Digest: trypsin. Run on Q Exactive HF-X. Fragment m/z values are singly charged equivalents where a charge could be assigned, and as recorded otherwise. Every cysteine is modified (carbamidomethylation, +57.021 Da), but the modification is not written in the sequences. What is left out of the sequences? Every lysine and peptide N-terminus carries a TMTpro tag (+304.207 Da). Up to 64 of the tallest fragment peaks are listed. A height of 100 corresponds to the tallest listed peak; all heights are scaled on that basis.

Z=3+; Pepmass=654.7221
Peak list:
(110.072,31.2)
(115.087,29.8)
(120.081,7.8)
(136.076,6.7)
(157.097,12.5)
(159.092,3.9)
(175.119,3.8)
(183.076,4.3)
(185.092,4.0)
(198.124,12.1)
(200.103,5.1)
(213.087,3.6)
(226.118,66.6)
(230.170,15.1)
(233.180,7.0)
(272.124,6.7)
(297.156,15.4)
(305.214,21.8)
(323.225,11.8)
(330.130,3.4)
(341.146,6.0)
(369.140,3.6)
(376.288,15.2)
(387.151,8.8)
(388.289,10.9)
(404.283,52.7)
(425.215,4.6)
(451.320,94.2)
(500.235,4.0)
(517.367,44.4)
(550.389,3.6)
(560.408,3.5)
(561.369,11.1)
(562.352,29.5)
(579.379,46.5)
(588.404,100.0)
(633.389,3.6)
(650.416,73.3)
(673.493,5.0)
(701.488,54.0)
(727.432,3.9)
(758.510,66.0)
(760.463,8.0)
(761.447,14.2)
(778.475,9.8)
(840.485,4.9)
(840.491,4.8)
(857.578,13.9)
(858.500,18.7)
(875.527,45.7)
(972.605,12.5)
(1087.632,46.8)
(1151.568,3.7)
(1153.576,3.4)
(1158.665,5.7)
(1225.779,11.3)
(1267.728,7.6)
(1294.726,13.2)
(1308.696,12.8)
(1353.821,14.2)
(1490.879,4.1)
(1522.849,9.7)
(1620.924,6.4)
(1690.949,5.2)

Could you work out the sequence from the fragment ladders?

Neutral precursor mass: 1961.144 Da, from m/z 654.7221 at charge 3+.

Stepping through the y ions from the C-terminus, beginning from water plus a proton (19.018):
y1 451.320: +432.302 = K(+304.21)
y2 579.379: +128.059 = Q
y3 650.416: +71.037 = A
y4 778.475: +128.059 = Q
y5 875.527: +97.052 = P
Remaining mass between the last y ion and MH+: 1086.62 = a gap that this step does not resolve

Starting from a proton (1.007), the b series reads from the N-terminus:
b1 404.283: +403.276 = V with the terminal +304.21
b2 517.367: +113.084 = L/I
b3 588.404: +71.037 = A
b4 701.488: +113.084 = L/I
b5 758.510: +57.022 = G
b6 857.578: +99.068 = V
b7 972.605: +115.027 = D
b8 1087.632: +115.027 = D

For the matched peptide, VIAIGVDDPQAQK, the calculated mass is 1961.144 Da. The ladders do not distinguish L from I.

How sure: very strong, 99%
Peak labels:
* 157.097 = internal GV
* 185.092 = internal DP-CO
* 198.124 = internal PQ-CO
* 200.103 = internal QA
* 213.087 = internal DP
* 226.118 = internal PQ
* 272.124 = internal GVD
* 297.156 = internal PQA
* 305.214 = tag ion
* 330.130 = internal VDD
* 341.146 = internal DPQ
* 376.288 = a1
* 387.151 = internal GVDD
* 404.283 = b1
* 425.215 = internal PQAQ
* 451.320 = y1
* 517.367 = b2
* 560.408 = a3
* 561.369 = y2-H2O
* 562.352 = y2-NH3
* 579.379 = y2
* 588.404 = b3
* 633.389 = y3-NH3
* 650.416 = y3
* 673.493 = a4
* 701.488 = b4
* 758.510 = b5
* 760.463 = y4-H2O
* 761.447 = y4-NH3
* 778.475 = y4
* 857.578 = b6
* 858.500 = y5-NH3
* 875.527 = y5
* 972.605 = b7
* 1087.632 = b8
* 1294.726 = b10-H2O